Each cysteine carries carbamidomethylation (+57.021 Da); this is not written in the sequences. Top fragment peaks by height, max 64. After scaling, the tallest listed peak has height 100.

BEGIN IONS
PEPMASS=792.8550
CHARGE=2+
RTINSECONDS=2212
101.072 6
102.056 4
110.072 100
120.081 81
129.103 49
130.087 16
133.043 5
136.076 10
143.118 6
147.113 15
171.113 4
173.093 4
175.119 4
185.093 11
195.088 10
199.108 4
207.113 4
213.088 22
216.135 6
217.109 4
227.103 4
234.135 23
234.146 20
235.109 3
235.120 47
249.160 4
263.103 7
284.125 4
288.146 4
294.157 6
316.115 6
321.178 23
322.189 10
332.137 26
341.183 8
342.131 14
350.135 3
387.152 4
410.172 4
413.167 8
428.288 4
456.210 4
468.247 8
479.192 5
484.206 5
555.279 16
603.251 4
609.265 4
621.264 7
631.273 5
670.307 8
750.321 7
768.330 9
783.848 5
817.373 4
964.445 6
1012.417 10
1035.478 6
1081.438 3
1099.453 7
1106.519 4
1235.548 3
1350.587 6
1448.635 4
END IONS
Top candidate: HPDEAAFFDSFSSK (0.99)
Mods: none | Molecular formula: C72H97N17O24 | Backbone bonds with an ion: 11 of 13 | Neutral mass: 1583.695 Da
Matched peaks: immonium H (110.07), immonium F (120.08), y1-18 (129.10), b2 (235.12), b3-18 (332.14), y3 (321.18), internal PD (213.09), y2 (234.15), y5 (555.28), y1-17 (130.09), y1 (147.11), internal PDE (342.13), internal PD-28 (185.09), b9-18 (1012.42), b7 (768.33), y6 (670.31), internal PDEA (413.17), y4 (468.25), b10-18 (1099.45), b7-18 (750.32), b6 (621.26), internal FD (263.10), y9 (1035.48), y2-18 (216.14), internal DEA (316.12), y8 (964.45), y12 (1350.59), internal PDEAA (484.21), p-18(2+) (783.85), b4 (479.19), internal PDEAAF (631.27), immonium E (102.06), internal SF-28 (207.11), y7 (817.37), internal FFD (410.17), b2-18 (217.11), internal DEAA (387.15), y10 (1106.52), b6-18 (603.25), internal FDS (350.14), internal SF (235.11)

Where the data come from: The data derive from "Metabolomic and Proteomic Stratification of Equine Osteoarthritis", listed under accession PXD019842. Organism of origin: Equus caballus. Experimental condition: material: synovial fluid; extract: native (no depletion). Digestion enzyme: trypsin. The mass spectrometer was Q Exactive.